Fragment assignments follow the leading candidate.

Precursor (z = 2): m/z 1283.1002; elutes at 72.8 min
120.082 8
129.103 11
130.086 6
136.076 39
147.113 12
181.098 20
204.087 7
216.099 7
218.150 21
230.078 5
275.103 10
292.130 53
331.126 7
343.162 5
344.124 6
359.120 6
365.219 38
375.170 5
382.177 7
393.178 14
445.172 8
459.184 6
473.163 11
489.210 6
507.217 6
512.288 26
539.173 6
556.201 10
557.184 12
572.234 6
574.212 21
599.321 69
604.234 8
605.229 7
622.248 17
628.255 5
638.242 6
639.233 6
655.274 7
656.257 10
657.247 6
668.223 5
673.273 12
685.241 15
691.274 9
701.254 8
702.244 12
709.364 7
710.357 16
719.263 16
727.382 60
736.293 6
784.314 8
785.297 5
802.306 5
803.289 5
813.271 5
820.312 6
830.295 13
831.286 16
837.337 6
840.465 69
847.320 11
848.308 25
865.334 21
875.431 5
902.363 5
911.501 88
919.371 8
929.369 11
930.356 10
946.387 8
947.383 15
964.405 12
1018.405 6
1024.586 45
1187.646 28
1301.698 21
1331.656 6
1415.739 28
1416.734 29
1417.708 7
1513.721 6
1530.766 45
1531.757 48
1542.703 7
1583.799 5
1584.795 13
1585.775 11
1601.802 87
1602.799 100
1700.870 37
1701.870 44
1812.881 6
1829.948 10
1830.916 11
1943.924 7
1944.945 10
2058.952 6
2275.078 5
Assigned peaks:
m/z 120.08: Imm-F
m/z 129.10: y1-H2O
m/z 130.09: y1-NH3
m/z 136.08: Imm-Y
m/z 147.11: y1
m/z 216.10: TN internal
m/z 218.15: y2
m/z 230.08: ND internal
m/z 275.10: b2-NH3
m/z 292.13: b2
m/z 331.13: TND internal
m/z 343.16: NEV internal
m/z 344.12: NDN internal
m/z 359.12: DNE internal
m/z 365.22: y3
m/z 375.17: b3-H2O
m/z 382.18: SFF internal
m/z 393.18: b3
m/z 445.17: TNDN internal
m/z 459.18: QTND internal
m/z 473.16: NDNE internal
m/z 489.21: b4-H2O
m/z 507.22: b4
m/z 512.29: y4
m/z 599.32: y5
m/z 604.23: b5-H2O
m/z 622.25: b5
m/z 709.36: y6-H2O
m/z 710.36: y6-NH3
m/z 719.26: b6-NH3
m/z 727.38: y6
m/z 736.29: b6
m/z 837.34: a7
m/z 840.47: y7
m/z 847.32: b7-H2O
m/z 848.31: b7-NH3
m/z 865.33: b7
m/z 911.50: y8
m/z 946.39: b8-H2O
m/z 947.38: b8-NH3
m/z 964.41: b8
m/z 1024.59: y9
m/z 1187.65: y10
m/z 1301.70: y11
m/z 1415.74: y12
m/z 1416.73: y12+i
m/z 1530.77: y13
m/z 1531.76: y13+i
m/z 1583.80: y14-H2O
m/z 1601.80: y14
m/z 1602.80: y14+i
m/z 1700.87: y15
m/z 1701.87: y15+i
m/z 1812.88: y16-NH3
Best candidate: YQTNDNEVADNNYLALQSFFAK 99%
Theoretical neutral mass: 2564.1819 Da; Backbone bonds with an ion: 20 of 21; Source protein: Carboxypeptidase (si:ch211-122f10.4, F1QYP6); Order taken from the database: Y1-Q2

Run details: The sample derives from Danio rerio. Sample details: material: gastrointestinal tract. Proteins were digested with trypsin. Instrument and fragmentation method: Q Exactive HF, HCD.